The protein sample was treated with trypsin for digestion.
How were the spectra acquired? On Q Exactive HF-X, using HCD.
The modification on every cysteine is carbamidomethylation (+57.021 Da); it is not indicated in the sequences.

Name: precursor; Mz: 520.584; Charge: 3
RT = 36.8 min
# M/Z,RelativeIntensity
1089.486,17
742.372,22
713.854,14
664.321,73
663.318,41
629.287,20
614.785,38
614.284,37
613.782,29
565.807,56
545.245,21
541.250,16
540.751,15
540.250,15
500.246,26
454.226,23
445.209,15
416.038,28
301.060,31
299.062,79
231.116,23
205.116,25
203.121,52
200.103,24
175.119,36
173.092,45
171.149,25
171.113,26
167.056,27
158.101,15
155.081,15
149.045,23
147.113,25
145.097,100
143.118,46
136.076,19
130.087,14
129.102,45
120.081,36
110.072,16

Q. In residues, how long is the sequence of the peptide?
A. The peptide is 14 residues long.

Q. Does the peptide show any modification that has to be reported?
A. Yes. To be listed: oxidation on M8.

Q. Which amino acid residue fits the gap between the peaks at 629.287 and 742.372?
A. The match is leucine or isoleucine (L/I): gap 113.085, residue mass 113.084.

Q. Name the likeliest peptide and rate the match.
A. TAQAVAEM(ox)LESHEK
ID confidence: high, 99%

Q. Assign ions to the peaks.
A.
imm(H): 110.072
y1-18: 129.102
y1-17: 130.087
a2: 145.097
y1: 147.113
b2-18: 155.081
b2: 173.092
y7(2+): 445.209
b5-17: 454.226
y4: 500.246
y9(2+): 545.245
y5: 629.287
y6: 742.372
y9: 1089.486

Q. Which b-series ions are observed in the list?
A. b2.

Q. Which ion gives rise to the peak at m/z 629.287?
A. For m/z 629.287, the assignment is y5: the last 5 residues (ESHEK), charge 1+.

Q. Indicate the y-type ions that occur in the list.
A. y1, y4, y5, y6, y7 and y9.